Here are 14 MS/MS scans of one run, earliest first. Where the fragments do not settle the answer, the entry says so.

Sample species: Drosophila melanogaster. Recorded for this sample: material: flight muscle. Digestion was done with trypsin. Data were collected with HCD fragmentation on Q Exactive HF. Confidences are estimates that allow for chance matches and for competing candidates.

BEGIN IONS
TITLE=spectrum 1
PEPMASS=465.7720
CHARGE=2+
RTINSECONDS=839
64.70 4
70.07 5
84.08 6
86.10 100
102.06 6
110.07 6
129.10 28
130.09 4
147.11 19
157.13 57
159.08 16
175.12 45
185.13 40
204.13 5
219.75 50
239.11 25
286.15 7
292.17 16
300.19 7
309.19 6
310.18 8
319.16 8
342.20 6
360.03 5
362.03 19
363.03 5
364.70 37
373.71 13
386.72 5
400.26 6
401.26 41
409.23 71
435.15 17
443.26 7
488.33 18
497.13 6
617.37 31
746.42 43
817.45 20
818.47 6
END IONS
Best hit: LAEEK(cam)KR, low, 45%; LAEEKK(cam)R, very low, 30%
Assigned peaks for the leading candidate: 175.12 is y1, 488.33 is y3, 617.37 is y4, 309.19 is y4^2+, 746.42 is y5, 373.71 is y5^2+, 817.45 is y6, 409.23 is y6^2+, 185.13 is b2, 300.19 is y4-H2O^2+, 364.70 is y5-H2O^2+, 157.13 is a2, 443.26 is int EK(cam)K, 84.08 is immonium K-NH3, 86.10 is immonium L/I, 102.06 is immonium E

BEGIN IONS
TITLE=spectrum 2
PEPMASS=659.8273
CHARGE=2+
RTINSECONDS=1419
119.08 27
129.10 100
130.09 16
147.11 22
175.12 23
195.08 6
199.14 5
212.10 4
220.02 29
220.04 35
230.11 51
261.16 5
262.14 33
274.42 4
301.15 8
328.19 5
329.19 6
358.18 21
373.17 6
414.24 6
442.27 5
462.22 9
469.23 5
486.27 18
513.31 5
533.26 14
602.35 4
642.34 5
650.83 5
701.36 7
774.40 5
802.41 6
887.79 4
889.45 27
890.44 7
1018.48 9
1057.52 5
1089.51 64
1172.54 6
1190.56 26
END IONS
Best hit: KTGEELQAAEDK, very high, 99%
Calculated mass: 1317.6412 Da
Bonds covered: 7 of 11
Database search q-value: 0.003
Peptide ends: one end was not made by the enzyme
Assigned peaks: 147.11 is y1, 262.14 is y2, 462.22 is y4, 533.26 is y5, 774.40 is y7, 1089.51 is y10, 1190.56 is y11, 1057.52 is b10, 1172.54 is b11, 129.10 is y1-H2O, 130.09 is y1-NH3, 373.17 is y3-H2O, 650.83 is parent-H2O^2+

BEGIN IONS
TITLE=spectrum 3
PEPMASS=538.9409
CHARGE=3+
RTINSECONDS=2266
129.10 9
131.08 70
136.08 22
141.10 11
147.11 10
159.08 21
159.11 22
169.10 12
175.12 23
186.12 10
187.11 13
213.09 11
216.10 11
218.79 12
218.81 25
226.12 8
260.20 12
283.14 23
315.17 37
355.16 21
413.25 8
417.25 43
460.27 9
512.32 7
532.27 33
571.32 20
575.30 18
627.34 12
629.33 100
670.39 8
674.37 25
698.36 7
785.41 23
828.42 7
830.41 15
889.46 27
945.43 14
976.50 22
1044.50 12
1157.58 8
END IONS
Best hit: SAGGK(cam)LVDSNPDIER, moderate, 70%
Assigned peaks: 175.12 is y1, 417.25 is y3, 532.27 is y4, 629.33 is y5, 315.17 is y5^2+, 830.41 is y7, 945.43 is y8, 1044.50 is y9, 1157.58 is y10, 159.08 is b2, 216.10 is b3, 571.32 is b6, 670.39 is b7, 785.41 is b8, 131.08 is a2, 213.09 is int PD, 413.25 is int GGK(cam)L

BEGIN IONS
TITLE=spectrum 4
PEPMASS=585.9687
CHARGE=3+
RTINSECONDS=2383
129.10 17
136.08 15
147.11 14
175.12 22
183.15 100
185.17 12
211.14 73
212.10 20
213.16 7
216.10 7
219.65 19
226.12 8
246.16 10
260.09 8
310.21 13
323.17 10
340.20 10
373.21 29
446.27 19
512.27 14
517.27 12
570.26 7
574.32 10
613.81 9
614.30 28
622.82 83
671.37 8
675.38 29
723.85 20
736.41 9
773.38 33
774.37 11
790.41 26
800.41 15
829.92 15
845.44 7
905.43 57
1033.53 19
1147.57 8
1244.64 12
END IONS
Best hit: PLVSDPNKDDTQSLAR, very high, 99%
Calculated mass: 1754.8799 Da
Bonds covered: 12 of 15
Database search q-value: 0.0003
Assigned peaks: 175.12 is y1, 246.16 is y2, 446.27 is y4, 675.38 is y6, 790.41 is y7, 905.43 is y8, 1033.53 is y9, 517.27 is y9^2+, 1147.57 is y10, 1244.64 is y11, 622.82 is y11^2+, 723.85 is y13^2+, 773.38 is y14^2+, 829.92 is y15^2+, 211.14 is b2, 310.21 is b3, 512.27 is b5, 613.81 is y11-H2O^2+, 614.30 is y11-NH3^2+, 183.15 is a2, 185.17 is int LV-CO, 212.10 is int PN, 213.16 is int LV, 216.10 is int QS, 340.20 is int PNK, 570.26 is int PNKDD

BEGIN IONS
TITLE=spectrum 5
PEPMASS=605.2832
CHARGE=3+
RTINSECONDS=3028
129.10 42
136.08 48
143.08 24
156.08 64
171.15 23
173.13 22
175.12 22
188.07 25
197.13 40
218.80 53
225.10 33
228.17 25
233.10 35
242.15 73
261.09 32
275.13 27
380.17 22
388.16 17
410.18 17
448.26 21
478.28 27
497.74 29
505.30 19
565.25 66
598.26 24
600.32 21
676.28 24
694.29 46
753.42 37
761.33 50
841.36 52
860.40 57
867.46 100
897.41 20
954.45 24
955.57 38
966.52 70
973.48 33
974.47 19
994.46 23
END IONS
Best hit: MEISHYVLFEGQSHH, very high, 99%
Calculated mass: 1812.8254 Da
Bonds covered: 9 of 14
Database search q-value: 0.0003
Peptide ends: one end was not made by the enzyme
Assigned peaks: 156.08 is y1, 380.17 is y3, 565.25 is y5, 694.29 is y6, 841.36 is y7, 954.45 is y8, 261.09 is b2, 598.26 is b5, 761.33 is b6, 860.40 is b7, 973.48 is b8, 275.13 is y2-H2O, 676.28 is y6-H2O, 233.10 is a2, 388.16 is int SHY, 410.18 is int GQSH, 136.08 is immonium Y

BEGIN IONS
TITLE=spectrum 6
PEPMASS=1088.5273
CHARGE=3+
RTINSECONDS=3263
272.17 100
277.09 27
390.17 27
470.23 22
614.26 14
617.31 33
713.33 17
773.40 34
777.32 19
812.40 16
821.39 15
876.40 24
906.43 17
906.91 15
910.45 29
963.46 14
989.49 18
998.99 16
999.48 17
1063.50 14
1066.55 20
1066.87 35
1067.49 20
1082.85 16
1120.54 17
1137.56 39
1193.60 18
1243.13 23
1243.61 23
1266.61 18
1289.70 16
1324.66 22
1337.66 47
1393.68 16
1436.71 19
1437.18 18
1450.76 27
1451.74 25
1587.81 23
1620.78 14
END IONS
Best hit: M(ox)EISHYVLFEGQSHHIAENIHGVFHADK selected as M+2, very high, 99%
Calculated mass: 3260.5462 Da
Bonds covered: 17 of 27
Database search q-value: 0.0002
Assigned peaks: 470.23 is y4, 617.31 is y5, 773.40 is y7, 910.45 is y8, 1137.56 is y10, 1266.61 is y11, 1337.66 is y12, 1450.76 is y13, 1587.81 is y14, 998.99 is y18^2+, 1063.50 is y19^2+, 1193.60 is y21^2+, 1243.13 is y22^2+, 1324.66 is y23^2+, 1436.71 is y25^2+, 277.09 is b2, 390.17 is b3, 614.26 is b5, 777.32 is b6, 876.40 is b7, 989.49 is b8, 906.43 is b15^2+, 1120.54 is y10-NH3, 713.33 is b6-CH4SO, 812.40 is b7-CH4SO

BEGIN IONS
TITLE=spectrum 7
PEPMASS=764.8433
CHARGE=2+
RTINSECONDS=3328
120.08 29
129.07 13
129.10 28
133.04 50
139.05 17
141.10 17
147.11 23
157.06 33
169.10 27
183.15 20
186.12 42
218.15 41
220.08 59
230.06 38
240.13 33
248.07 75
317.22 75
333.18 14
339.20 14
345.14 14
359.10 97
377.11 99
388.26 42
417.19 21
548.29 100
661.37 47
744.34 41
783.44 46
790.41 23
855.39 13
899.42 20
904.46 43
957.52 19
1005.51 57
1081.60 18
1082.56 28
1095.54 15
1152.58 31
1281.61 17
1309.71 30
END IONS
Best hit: C(cam)SEFTNEIC(cam)AK(cam)L, moderate, 75%
Assigned peaks: 317.22 is y2, 388.26 is y3, 548.29 is y4, 661.37 is y5, 790.41 is y6, 904.46 is y7, 1005.51 is y8, 1152.58 is y9, 1281.61 is y10, 248.07 is b2, 377.11 is b3, 230.06 is b2-H2O, 359.10 is b3-H2O, 133.04 is a1, 220.08 is a2, 345.14 is int TNE, 417.19 is int C(cam)AK(cam), 120.08 is immonium F

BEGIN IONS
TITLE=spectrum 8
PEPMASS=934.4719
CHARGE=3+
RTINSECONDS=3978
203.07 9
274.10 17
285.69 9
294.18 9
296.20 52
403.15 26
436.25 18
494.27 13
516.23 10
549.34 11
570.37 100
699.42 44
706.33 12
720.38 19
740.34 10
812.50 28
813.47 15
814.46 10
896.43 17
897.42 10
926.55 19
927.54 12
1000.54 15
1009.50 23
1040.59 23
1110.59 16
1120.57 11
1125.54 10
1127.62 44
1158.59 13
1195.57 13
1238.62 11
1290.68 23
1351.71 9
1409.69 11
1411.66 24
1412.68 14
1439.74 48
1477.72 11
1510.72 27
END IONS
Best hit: SDAELGVSHLWTDVYSNNLEPK(cm)LR, very low, 35%
Assigned peaks: 813.47 is y6, 927.54 is y7, 203.07 is b2, 274.10 is b3, 403.15 is b4, 516.23 is b5, 1009.50 is b10, 1195.57 is b11, 1411.66 is b13, 706.33 is b13^2+, 1510.72 is b14, 1110.59 is y9-H2O

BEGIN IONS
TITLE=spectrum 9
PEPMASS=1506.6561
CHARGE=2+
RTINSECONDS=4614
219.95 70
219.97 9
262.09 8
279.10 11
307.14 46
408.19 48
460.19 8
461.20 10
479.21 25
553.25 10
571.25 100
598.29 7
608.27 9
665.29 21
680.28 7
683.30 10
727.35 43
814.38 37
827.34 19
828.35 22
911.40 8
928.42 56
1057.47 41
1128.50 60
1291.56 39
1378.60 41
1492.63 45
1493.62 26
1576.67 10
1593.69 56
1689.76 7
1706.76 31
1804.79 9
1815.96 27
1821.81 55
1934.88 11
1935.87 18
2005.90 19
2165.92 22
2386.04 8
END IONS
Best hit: SIYDFGYC(cam)ALDLTNSYAENSGVYTC(cam)K selected as M+1, very high, 99%
Calculated mass: 3010.3001 Da
Bonds covered: 20 of 25
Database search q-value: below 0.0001
Assigned peaks: 307.14 is y2, 408.19 is y3, 571.25 is y4, 727.35 is y6, 814.38 is y7, 928.42 is y8, 1057.47 is y9, 1128.50 is y10, 1291.56 is y11, 1378.60 is y12, 1492.63 is y13, 1593.69 is y14, 1706.76 is y15, 1821.81 is y16, 911.40 is y16^2+, 1934.88 is y17, 2005.90 is y18, 2165.92 is y19, 2386.04 is y21, 479.21 is b4, 683.30 is b6, 553.25 is y4-H2O, 1576.67 is y14-NH3, 1689.76 is y15-NH3, 1804.79 is y16-NH3, 461.20 is b4-H2O, 608.27 is b5-H2O, 665.29 is b6-H2O, 828.35 is b7-H2O, 262.09 is int TC(cam), 279.10 is int YD, 460.19 is int C(cam)ALD, 1935.87 is y17 isotope

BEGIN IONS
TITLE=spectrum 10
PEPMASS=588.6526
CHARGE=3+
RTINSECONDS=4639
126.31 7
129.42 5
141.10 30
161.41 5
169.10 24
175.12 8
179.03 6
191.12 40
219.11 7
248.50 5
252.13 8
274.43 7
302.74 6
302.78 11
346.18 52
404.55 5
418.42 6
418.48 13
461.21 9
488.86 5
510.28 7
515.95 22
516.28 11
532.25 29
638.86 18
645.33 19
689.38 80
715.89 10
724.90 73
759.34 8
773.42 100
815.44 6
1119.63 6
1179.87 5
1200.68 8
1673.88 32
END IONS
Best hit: unidentified

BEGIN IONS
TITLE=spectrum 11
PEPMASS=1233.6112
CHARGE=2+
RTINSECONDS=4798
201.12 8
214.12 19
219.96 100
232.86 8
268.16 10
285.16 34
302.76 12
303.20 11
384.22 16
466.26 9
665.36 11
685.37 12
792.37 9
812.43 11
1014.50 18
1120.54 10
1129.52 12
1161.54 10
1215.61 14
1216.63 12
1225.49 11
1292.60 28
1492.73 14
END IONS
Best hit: AAAAVGQSGLM(ox)SLYDAMFAQYGVK selected as M+1, high, 90%
Calculated mass: 2464.1767 Da
Bonds covered: 11 of 23
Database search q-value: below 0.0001
Assigned peaks: 303.20 is y3, 466.26 is y4, 665.36 is y6, 812.43 is y7, 1014.50 is y9, 1129.52 is y10, 1292.60 is y11, 1492.73 is y13, 214.12 is b3, 285.16 is b4, 384.22 is b5, 201.12 is int SL

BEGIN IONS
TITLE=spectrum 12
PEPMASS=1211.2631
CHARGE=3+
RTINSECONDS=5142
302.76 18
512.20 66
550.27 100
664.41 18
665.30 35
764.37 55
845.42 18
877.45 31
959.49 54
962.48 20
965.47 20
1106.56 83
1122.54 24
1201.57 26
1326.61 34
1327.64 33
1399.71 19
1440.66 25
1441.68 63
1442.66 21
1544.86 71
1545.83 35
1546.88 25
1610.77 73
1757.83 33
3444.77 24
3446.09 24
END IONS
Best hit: FTHPTLYVFPGGQGDAALFGINGFNMLVDGGFNR selected as M+2, high, 90%
Calculated mass: 3628.7562 Da
Bonds covered: 11 of 33
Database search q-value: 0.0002
Assigned peaks: 550.27 is y5, 665.30 is y6, 764.37 is y7, 877.45 is y8, 1122.54 is y10, 1326.61 is y12, 1440.66 is y13, 1610.77 is y15, 1757.83 is y16, 959.49 is b8, 1106.56 is b9, 962.48 is y18-H2O^2+, 1327.64 is y26-NH3^2+

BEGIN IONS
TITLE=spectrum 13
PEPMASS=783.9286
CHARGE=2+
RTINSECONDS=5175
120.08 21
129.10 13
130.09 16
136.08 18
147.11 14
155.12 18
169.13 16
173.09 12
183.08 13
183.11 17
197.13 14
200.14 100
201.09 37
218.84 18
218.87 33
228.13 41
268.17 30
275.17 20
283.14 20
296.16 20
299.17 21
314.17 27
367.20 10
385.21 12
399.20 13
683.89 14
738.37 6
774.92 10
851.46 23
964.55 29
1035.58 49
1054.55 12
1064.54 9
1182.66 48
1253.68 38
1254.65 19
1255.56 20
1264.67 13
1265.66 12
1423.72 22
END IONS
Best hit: EALAFAILEQALGAK, carrying a sodium ion in place of a proton (+21.982 Da) at an undetermined site, high, 90%
Assigned peaks: 147.11 is y1, 275.17 is y3, 738.37 is y7, 851.46 is y8, 964.55 is y9, 1035.58 is y10, 1182.66 is y11, 1253.68 is y12, 683.89 is y13^2+, 201.09 is b2, 314.17 is b3, 385.21 is b4, 129.10 is y1-H2O, 130.09 is y1-NH3, 200.14 is y2-H2O, 183.08 is b2-H2O, 296.16 is b3-H2O, 367.20 is b4-H2O, 173.09 is a2, 774.92 is parent-H2O^2+, 120.08 is immonium F

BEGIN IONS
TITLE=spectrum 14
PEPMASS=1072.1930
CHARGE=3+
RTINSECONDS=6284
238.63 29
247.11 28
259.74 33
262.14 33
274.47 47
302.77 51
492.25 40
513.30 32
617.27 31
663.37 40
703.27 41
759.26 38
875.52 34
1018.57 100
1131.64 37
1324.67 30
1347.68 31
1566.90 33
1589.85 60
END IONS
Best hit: NVC(cam)DDVIM(ox)DFDGLIAAQTSLGTAAIIVMDK selected as M+2, low, 60%
Assigned peaks: 262.14 is y2, 492.25 is y4, 1018.57 is y10, 1131.64 is y11, 1589.85 is y16, 703.27 is b6